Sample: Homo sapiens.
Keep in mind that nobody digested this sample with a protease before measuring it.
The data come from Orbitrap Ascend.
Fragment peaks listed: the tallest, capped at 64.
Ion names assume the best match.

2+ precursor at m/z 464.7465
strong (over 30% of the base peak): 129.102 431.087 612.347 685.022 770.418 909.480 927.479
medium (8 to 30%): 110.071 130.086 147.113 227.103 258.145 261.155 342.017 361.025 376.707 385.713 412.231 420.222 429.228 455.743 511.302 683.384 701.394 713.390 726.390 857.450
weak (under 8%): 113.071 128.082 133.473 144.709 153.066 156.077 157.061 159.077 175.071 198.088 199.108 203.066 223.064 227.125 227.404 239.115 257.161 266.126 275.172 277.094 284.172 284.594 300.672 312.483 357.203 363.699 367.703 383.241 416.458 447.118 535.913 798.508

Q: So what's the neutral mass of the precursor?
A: Take the m/z, subtract 1.00728, multiply what remains by 2, and you get 927.478 Da.

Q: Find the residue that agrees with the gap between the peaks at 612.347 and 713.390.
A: It works out to 101.043, which fits threonine (T) (residue mass 101.048).

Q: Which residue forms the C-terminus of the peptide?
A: Lysine, i.e. K.

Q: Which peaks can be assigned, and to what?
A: y1 = 147.113; y2 = 275.172; y3 = 412.231; y5 = 612.347; y6 = 713.390; y6^2 = 357.203; y7 = 770.418; y7^2 = 385.713; y8 = 857.450; y8^2 = 429.228; b2 = 159.077; y1-H2O = 129.102; y1-NH3 = 130.086; y2-H2O = 257.161; y2-NH3 = 258.145; y7-H2O^2 = 376.707; y8-H2O^2 = 420.222; b3-H2O = 198.088; precursor-H2O^2 = 455.743; immonium H = 110.071

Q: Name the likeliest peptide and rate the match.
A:
#1 ASGTSLHQK - very strong, 99%